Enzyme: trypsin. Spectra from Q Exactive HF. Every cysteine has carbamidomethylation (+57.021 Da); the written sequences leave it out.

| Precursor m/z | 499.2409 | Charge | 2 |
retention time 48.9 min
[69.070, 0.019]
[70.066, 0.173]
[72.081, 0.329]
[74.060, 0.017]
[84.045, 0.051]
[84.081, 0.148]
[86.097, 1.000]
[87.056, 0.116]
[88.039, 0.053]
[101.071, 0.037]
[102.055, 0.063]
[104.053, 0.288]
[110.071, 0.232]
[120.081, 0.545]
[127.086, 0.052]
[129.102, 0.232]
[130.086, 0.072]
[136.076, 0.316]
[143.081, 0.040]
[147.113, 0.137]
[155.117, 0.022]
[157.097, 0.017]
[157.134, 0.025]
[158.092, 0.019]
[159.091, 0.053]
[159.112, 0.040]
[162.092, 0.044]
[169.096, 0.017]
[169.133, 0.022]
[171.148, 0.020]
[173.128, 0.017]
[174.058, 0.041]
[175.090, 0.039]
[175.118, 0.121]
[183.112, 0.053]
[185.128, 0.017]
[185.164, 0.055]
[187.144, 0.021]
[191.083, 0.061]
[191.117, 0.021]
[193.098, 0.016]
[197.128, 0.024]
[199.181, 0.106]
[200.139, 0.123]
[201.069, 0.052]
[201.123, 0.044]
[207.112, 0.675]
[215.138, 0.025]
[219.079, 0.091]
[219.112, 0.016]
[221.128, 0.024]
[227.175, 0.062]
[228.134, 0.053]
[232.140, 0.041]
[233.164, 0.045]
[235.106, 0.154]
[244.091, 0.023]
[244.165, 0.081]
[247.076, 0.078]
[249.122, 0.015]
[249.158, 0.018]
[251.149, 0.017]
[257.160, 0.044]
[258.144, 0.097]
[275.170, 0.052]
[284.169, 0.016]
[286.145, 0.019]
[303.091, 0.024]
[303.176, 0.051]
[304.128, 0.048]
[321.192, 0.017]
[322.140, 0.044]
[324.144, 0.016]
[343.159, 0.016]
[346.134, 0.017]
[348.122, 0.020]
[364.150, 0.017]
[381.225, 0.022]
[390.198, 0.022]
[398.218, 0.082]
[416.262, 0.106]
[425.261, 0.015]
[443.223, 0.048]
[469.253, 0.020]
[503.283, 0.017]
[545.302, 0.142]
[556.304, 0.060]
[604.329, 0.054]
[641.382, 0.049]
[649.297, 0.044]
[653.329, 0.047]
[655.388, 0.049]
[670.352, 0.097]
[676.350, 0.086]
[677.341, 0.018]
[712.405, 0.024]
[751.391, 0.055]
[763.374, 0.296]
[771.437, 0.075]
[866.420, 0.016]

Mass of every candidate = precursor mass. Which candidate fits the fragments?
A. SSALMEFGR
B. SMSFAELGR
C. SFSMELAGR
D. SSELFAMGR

C, that is, SFSMELAGR. b and y ion matches: 2 for A, 4 for B, 9 for C and 2 for D.

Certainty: 0.99
Assignments: y1 175.118 | y2 232.140 | y3 303.176 | y4 416.262 | y5 545.302 | y6 676.350 | y7 763.374 | b2 235.106 | b3 322.140 | y1-NH3 158.092 | b3-H2O 304.128 | a2 207.112 | int LA-CO 157.134 | int LA 185.128 | int SM-CO 191.083 | int SM-H2O 201.069 | int SM 219.079 | int SME 348.122 | Imm-E-H2O 84.045 | Imm-L/I 86.097 | Imm-E 102.055 | Imm-M 104.053 | Imm-F 120.081
Probable co-eluting peptide: KGAEGLNIAFLHPK (3+, m/z 498.95): y1 147.113 | y2 244.165 | b3 257.160 | y3 381.225 | b5 443.223 | b6 556.304 | b7 670.352